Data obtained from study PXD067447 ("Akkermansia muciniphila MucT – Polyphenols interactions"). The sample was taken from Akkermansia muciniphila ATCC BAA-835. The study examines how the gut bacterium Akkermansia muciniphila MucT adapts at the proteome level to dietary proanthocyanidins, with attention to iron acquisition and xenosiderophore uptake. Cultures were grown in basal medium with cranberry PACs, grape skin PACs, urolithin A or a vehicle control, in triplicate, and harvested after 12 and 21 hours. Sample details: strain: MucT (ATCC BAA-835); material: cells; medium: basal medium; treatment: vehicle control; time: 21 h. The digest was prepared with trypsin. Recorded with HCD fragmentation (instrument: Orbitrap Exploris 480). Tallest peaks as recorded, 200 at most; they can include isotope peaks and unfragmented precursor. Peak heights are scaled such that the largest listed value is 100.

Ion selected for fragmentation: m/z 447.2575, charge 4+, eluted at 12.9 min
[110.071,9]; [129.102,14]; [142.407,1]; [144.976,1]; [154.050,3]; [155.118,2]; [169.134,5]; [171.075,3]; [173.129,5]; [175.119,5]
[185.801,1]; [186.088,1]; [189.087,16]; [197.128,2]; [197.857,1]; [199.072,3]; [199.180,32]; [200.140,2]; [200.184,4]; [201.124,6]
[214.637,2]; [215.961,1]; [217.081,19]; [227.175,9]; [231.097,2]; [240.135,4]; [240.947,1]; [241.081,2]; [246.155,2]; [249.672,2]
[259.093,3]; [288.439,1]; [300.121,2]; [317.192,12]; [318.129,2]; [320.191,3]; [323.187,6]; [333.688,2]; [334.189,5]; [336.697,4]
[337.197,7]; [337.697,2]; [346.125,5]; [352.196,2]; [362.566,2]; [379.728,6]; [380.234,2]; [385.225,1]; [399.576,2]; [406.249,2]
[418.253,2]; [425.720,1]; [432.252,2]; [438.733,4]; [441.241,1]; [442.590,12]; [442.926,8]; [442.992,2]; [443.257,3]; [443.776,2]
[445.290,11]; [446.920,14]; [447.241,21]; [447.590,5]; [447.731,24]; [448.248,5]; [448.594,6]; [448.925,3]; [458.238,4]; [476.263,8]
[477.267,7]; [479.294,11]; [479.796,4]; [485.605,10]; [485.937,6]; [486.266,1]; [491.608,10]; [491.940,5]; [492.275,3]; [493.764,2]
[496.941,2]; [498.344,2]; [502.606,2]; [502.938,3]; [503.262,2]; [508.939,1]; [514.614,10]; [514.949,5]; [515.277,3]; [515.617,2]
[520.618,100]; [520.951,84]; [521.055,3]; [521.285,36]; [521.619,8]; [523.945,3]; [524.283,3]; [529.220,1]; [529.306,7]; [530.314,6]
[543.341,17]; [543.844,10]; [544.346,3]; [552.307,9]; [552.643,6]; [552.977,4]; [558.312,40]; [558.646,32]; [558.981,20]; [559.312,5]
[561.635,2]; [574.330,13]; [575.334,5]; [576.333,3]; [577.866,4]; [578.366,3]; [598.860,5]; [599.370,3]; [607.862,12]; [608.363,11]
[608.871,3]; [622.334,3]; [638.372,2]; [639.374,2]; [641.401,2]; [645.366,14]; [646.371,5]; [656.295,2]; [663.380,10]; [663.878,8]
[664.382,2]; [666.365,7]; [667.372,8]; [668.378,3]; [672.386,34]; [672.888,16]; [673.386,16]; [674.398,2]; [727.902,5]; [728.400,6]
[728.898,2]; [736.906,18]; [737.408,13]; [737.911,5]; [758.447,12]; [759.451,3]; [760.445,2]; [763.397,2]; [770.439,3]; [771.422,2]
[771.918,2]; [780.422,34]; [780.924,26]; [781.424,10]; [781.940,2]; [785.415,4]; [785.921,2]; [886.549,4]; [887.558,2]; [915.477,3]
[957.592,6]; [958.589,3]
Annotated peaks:
y1 175.119
y2 246.155
y3 317.192
y4 445.290
y5 574.330
y6 645.366
y6^2+ 323.187
y7 758.447
y7^2+ 379.728
y8 886.549
y8^2+ 443.776
y9^2+ 479.294
y10^2+ 543.341
y10^3+ 362.566
y11^2+ 607.862
y12^2+ 672.386
y13^2+ 736.906
y13^3+ 491.608
y14^2+ 780.422
y14^3+ 520.618
y15^3+ 558.312
b2 227.175
y4-NH3^2+ 214.637
y11-H2O^2+ 598.860
y12-H2O^2+ 663.380
y13-H2O^2+ 727.902
y14-H2O^2+ 771.422
a2 199.180
int(LS-CO) 173.129
int(SE-CO) 189.087
int(SE-H2O) 199.072
int(KA) 200.140
int(LS) 201.124
int(SE) 217.081
int(EE-CO) 231.097
int(EE-H2O) 241.081
int(EE) 259.093
int(SEE) 346.125
a2 isotope 200.184
y9^2+ isotope 479.796
y13^3+ isotope 491.940
y13^3+ 2nd isotope 492.275
y14^3+ isotope 520.951
y14^3+ 2nd isotope 521.285
y14^3+ 3rd isotope 521.619
y10^2+ isotope 543.844
y10^2+ 2nd isotope 544.346
y15^3+ isotope 558.646
y15^3+ 2nd isotope 558.981
y15^3+ 3rd isotope 559.312
y11^2+ isotope 608.363
y6 isotope 646.371
y12-H2O^2+ isotope 663.878
y12-H2O^2+ 2nd isotope 664.382
y12^2+ isotope 672.888
y12^2+ 2nd isotope 673.386
y13-H2O^2+ isotope 728.400
y13-H2O^2+ 2nd isotope 728.898
y13^2+ isotope 737.408
y13^2+ 2nd isotope 737.911
y7 isotope 759.451
y14-H2O^2+ isotope 771.918
y14^2+ isotope 780.924
y14^2+ 2nd isotope 781.424
y8 isotope 887.558
Shortlist:
* ILSEEEKAKLAEKAAR, 0.99
Mods: none; Elemental formula: C77H136N22O26; Precursor error: +0.7 ppm; Cleavages seen: 15 of 15; Protein match: Methionine--tRNA ligase (Amuc_2103, B2UPN4); Taxon: Akkermansia muciniphila
Likely also present: RITTGHPVLMGR (3+), giving y4 476.263, b5 529.306, y5 575.334, b6 666.365